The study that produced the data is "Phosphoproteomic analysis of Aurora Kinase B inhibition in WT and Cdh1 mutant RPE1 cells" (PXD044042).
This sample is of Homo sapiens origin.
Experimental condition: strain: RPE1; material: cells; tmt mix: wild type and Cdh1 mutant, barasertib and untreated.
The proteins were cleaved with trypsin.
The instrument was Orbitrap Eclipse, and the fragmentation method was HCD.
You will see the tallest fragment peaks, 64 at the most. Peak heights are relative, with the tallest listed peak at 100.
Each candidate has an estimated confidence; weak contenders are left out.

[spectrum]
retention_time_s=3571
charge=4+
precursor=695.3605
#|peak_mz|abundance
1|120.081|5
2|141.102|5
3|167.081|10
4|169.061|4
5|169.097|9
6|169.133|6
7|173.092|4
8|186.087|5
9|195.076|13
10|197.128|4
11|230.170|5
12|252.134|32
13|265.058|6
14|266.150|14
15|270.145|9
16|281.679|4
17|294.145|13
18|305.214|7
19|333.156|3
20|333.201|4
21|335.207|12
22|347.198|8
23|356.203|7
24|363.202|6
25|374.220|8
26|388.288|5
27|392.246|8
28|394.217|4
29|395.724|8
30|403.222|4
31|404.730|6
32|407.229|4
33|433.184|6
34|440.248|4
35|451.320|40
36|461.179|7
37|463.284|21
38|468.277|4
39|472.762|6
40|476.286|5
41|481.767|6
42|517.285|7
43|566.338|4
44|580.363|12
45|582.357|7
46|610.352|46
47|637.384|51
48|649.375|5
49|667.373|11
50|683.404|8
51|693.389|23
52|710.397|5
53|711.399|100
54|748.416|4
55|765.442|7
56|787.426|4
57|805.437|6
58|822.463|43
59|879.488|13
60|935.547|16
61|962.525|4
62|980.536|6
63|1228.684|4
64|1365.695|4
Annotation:
mz,ion
120.081,imm F
141.102,int PA-CO
169.097,int PA
169.133,int PV-CO
173.092,int AT
186.087,int GQ
197.128,int PV
252.134,int TPA-H2O
265.058,int PS[+79.9663]
270.145,int TPA
281.679,y(2)-H2O²⁺
305.214,cleaved tag
374.220,y(4)-H2O²⁺
392.246,b(1)
403.222,y(5)-NH3²⁺
451.320,y(1)
461.179,int PS[+79.9663]PV
463.284,b(2)
468.277,y(6)²⁺
566.338,y(8)²⁺
580.363,y(2)
582.357,a(3)
610.352,b(3)
637.384,y(3)
649.375,y(10)-H3PO4²⁺
683.404,a(4)
693.389,b(4)-H2O
711.399,b(4)
748.416,y(4)-NH3
765.442,y(4)
805.437,y(5)-NH3
822.463,y(5)
879.488,b(6)
935.547,y(6)
962.525,b(7)-H2O
980.536,b(7)
1365.695,b(12)-H2O
Putative peptide: [+304.2071]-SAFTPATATGSSPS[+79.9663]PVLGQGEK[+304.2071]
Chance of being right: 0.65
Also possible: [+304.2071]-SAFTPATATGSS[+79.9663]PSPVLGQGEK[+304.2071] (confidence 0.15); [+304.2071]-SAFTPAT[+79.9663]ATGSSPSPVLGQGEK[+304.2071] (confidence 0.10)
The fragments leave the site open.
Protein: Intersectin-1 (ITSN1, Q15811)
Observed mass: 2777.413 Da